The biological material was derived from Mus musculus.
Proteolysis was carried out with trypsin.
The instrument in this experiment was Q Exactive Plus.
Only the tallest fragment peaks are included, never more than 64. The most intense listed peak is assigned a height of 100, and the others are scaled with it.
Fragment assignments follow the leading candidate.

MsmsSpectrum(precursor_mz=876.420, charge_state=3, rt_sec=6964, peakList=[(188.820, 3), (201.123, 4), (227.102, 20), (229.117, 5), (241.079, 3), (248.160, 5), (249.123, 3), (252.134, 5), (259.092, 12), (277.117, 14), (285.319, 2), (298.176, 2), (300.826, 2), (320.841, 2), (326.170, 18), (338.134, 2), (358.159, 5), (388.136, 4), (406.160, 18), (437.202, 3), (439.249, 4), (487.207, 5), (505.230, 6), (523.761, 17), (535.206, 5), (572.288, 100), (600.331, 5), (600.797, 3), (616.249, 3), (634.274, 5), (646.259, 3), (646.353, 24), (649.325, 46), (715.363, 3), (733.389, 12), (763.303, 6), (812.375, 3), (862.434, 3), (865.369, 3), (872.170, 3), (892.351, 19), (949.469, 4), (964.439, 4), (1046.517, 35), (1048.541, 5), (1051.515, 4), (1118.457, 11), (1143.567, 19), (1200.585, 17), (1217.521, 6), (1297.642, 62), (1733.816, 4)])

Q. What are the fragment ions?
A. 248.160 (y2), 646.353 (y6), 733.389 (y7), 862.434 (y8), 949.469 (y9), 1046.517 (y10), 523.761 (y10++), 1143.567 (y11), 572.288 (y11++), 1200.585 (y12), 600.797 (y12++), 1297.642 (y13), 649.325 (y13++), 277.117 (b2), 406.160 (b3), 505.230 (b4), 634.274 (b5), 763.303 (b6), 892.351 (b7), 1118.457 (b9), 1217.521 (b10), 249.123 (a2), 201.123 (int. EV-CO), 227.102 (int. EP), 229.117 (int. EV), 252.134 (int. PGP), 259.092 (int. EE), 326.170 (int. PEV), 358.159 (int. EEV), 388.136 (int. EEE)

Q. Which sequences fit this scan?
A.
* FEEVEEEPEVIPGPPSESPGMLTK: 0.99

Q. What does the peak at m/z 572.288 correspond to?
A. What appears at m/z 572.288 is y11++, namely the last 11 residues (PPSESPGMLTK), charge 2+.

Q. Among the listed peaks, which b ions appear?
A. b2, b3, b4, b5, b6, b7, b9 and b10.

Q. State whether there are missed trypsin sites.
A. None.